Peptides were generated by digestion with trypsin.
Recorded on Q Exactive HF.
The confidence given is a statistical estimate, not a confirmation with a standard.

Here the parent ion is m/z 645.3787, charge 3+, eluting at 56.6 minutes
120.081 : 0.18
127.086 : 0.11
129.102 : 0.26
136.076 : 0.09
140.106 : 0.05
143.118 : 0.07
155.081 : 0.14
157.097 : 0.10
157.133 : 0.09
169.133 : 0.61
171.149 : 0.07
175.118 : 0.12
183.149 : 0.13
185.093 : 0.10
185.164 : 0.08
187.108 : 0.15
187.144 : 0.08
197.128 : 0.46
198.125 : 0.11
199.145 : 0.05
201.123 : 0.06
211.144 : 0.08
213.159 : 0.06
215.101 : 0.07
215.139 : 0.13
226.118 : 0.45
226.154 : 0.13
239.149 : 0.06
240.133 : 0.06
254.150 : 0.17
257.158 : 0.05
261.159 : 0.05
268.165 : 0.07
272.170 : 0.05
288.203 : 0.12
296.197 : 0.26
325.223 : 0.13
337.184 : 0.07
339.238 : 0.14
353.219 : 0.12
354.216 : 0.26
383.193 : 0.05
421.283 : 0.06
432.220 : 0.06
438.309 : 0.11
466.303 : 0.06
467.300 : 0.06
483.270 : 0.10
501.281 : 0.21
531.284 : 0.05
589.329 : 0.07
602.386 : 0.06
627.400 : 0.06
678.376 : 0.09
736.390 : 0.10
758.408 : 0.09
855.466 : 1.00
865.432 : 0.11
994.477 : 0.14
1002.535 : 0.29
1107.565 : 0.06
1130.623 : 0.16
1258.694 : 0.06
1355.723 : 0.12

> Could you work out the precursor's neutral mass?
1933.114 Da, which is the difference m/z − 1.00728 multiplied by 3.

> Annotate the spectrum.
- y1 +R, 175.118
- y2 +L, 288.203
- y4 +NE, 531.284
- y6 +LN, 758.408
- y7 +P, 855.466
- y8 +F, 1002.535
- y9 +K, 1130.623
- y10 +Q, 1258.694
- y11 +P, 1355.723
- y11(2+), 678.376
- b3 +LGP, 268.165
- b5 +VV, 466.303
- a2, 143.118
- a5, 438.309
- GPV internal, 254.150
- PVV internal, 296.197
- GPVV internal, 353.219
- PQK internal, 354.216
- LPQK internal, 467.300
- PQKF internal, 501.281
- immonium F, 120.081

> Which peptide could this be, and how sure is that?
1. LGPVVLPQKFPLNNELR 99%

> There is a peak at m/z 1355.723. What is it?
m/z 1355.723 is labelled y11, which refers to the last 11 residues (PQKFPLNNELR), charge 1+.

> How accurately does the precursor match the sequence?
Since the calculated m/z is 645.3789, the error works out to -0.3 ppm.